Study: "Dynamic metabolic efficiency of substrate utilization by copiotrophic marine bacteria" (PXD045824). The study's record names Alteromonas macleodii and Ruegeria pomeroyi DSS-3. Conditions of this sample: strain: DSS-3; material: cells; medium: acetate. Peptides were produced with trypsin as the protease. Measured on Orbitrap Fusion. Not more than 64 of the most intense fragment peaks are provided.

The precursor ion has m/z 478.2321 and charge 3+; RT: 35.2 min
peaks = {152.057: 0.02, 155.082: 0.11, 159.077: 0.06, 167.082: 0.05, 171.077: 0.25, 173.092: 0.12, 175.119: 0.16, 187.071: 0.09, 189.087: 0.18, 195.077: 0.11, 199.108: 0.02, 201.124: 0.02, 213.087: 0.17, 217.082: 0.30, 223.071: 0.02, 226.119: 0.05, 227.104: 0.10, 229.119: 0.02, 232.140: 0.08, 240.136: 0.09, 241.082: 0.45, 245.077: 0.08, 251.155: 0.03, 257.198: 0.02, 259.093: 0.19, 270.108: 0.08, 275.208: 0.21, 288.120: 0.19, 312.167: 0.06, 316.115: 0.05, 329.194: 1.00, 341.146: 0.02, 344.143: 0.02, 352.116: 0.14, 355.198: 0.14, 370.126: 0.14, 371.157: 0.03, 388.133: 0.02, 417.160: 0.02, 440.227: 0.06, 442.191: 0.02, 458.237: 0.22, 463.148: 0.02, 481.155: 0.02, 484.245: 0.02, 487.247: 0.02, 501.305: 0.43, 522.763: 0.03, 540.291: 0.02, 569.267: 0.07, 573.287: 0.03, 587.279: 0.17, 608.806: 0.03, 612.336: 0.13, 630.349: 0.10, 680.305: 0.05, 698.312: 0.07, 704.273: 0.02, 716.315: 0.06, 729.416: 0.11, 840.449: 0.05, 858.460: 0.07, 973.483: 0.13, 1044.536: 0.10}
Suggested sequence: TDATADEVEPEKK
Est. probability: 99%
Lower-ranked matches: none in contention
Matched intensity: 36%
Bond coverage: 9 of 12
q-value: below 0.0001
Protein's organism: Ruegeria pomeroyi
Measured neutral mass: 1431.674 Da
Fragment annotation: {"275.21": "y(2)", "501.31": "y(4)", "251.16": "y(4)++", "630.35": "y(5)", "729.42": "y(6)", "858.46": "y(7)", "973.48": "y(8)", "487.25": "y(8)++", "1044.54": "y(9)", "522.76": "y(9)++", "573.29": "y(10)++", "608.81": "y(11)++", "217.08": "b(2)", "288.12": "b(3)", "704.27": "b(7)", "257.20": "y(2)-H2O", "612.34": "y(5)-H2O", "840.45": "y(7)-H2O", "270.11": "b(3)-H2O", "371.16": "b(4)-H2O", "442.19": "b(5)-H2O", "189.09": "a(2)", "316.12": "ADE internal", "344.14": "DEV internal", "355.20": "PEK internal", "417.16": "TADE internal"}